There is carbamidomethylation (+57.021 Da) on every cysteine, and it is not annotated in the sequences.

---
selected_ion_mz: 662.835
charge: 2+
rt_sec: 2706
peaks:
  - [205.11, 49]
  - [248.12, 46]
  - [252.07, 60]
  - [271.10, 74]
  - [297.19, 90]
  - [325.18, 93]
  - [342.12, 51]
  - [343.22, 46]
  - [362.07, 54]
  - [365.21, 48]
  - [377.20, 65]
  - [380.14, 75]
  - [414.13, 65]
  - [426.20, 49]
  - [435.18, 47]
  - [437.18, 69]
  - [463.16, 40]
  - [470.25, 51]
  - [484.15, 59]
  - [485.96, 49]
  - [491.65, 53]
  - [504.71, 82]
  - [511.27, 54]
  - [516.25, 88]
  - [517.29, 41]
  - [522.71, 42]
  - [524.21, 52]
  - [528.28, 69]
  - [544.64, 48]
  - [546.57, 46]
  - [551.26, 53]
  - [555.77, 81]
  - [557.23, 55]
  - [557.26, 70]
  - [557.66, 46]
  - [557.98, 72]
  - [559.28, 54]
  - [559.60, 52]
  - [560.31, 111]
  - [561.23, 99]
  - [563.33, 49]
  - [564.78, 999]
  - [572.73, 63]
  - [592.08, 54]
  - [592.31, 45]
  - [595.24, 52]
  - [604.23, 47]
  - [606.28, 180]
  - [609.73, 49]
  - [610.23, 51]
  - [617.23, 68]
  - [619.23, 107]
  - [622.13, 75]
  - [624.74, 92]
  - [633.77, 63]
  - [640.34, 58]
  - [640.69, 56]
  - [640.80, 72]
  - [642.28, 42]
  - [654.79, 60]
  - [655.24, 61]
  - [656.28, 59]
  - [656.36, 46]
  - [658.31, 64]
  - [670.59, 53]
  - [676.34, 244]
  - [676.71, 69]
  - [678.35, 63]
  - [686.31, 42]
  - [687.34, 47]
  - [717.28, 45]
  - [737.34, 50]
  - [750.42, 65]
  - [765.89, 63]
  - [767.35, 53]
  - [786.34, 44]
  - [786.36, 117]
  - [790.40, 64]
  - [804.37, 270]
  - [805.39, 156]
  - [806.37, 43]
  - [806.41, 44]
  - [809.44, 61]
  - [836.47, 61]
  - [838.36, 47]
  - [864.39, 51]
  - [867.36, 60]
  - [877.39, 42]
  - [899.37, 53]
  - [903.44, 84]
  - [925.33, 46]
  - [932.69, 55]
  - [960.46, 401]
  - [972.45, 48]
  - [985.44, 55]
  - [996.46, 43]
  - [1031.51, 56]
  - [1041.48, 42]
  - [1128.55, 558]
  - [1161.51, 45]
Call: PVPAGVEDGQTVR
ID confidence: secure
Other contenders: none
Mods: none; Intensity explained: 32%; Bond coverage: 6 of 12; Residues the ladder does not order: P1-V2, E7-D8, G9-R13
Labelled peaks: 560.31 y5, 804.37 y7, 903.44 y8, 960.46 y9, 1031.51 y10, 1128.55 y11, 564.78 y11²⁺, 658.31 y6-NH3, 325.18 internal VPAG

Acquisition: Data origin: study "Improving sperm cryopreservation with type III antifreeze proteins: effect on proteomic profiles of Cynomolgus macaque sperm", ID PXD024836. The sample: organism: Macaca fascicularis; material: sperm. Proteins were subjected to digestion with trypsin. The measurements were made on timsTOF Pro.